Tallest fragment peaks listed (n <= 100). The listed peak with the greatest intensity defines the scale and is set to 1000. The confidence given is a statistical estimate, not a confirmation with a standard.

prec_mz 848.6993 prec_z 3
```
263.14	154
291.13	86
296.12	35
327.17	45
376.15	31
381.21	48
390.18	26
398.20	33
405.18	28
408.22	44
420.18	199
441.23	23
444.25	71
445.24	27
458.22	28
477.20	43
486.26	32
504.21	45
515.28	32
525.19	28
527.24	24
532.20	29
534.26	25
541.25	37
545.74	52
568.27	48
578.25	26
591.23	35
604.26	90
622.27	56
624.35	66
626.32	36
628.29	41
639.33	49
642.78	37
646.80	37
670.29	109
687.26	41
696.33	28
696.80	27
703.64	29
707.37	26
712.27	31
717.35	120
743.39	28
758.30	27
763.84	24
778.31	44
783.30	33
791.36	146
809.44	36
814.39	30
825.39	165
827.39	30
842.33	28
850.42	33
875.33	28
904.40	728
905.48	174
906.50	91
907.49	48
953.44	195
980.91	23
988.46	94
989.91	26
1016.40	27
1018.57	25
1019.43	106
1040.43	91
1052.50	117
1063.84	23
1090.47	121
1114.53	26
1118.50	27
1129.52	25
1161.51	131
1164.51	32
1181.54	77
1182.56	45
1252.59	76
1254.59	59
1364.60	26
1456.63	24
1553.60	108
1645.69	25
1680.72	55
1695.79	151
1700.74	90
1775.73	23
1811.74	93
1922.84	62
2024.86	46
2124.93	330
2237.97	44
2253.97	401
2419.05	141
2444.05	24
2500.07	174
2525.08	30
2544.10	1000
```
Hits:
* [Delta:H(2)C(2)]-TYETTLEKC[Carbamidomethyl]C[Carbamidomethyl]AAADPHEC[Carbamidomethyl]YAK (high)
PTMs: an acetaldehyde adduct on the N-terminus, carbamidomethylation on C9, carbamidomethylation on C10 and carbamidomethylation on C18
Calculated monoisotopic mass: 2543.0767 Da
Matched intensity: 50%
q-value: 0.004
Protein match: Albumin (ALB, P02768)
Residues: 376-396
Species: Homo sapiens
Neutral mass: 2543.076 Da
Labelled peaks: {"2544.10": "precursor", "904.40": "y7", "2253.97": "y19", "2124.93": "y18", "420.18": "b3", "263.14": "a2", "1161.51": "y10", "1090.47": "y9", "717.35": "b6-H2O", "670.29": "y5", "1019.43": "y8", "604.26": "b5-H2O", "291.13": "b2", "1922.84": "y16", "622.27": "b5", "1680.72": "y14", "545.74": "y9²⁺", "381.21": "y3", "687.26": "internal PHEC[Carbamidomethyl]Y", "541.25": "y4", "758.30": "internal PHEC[Carbamidomethyl]YA", "696.80": "y12²⁺", "1118.50": "y19-H2O²⁺"}

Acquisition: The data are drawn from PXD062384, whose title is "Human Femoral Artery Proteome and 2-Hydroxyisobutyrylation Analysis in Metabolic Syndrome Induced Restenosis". Taxonomy: Homo sapiens. The enzyme used for digestion was trypsin. Mass spectrometer: timsTOF Pro. Where isotope peaks gave a fragment's charge, it was converted to its singly charged m/z.